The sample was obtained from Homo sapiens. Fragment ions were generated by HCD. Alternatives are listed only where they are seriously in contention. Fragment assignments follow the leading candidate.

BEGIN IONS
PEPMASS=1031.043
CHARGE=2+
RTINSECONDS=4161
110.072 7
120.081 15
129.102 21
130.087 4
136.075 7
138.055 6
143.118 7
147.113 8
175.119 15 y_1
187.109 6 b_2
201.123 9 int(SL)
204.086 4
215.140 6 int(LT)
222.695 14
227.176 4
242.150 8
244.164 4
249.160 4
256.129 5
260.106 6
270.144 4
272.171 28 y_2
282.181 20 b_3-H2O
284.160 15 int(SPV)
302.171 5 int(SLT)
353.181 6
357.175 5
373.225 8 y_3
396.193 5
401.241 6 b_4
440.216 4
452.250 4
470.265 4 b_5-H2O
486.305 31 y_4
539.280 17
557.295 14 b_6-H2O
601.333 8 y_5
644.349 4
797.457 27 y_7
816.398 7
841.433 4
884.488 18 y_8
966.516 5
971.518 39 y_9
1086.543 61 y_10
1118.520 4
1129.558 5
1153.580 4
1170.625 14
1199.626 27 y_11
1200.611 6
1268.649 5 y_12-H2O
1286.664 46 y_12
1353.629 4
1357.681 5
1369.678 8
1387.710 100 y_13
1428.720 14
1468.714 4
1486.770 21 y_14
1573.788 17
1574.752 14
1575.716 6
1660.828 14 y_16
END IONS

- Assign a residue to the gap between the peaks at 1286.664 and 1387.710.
  The difference is 101.046, which corresponds to threonine (T), residue mass 101.048.

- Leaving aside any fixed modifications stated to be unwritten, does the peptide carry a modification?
  None to report.

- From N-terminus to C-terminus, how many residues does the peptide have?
  20 residues long.

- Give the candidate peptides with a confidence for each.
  {"VSLTSSVTSLDSSPVDLTPR": "high"}

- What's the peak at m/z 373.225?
  Peak at m/z 373.225, assigned y_3: the last 3 residues (TPR), charge 1+.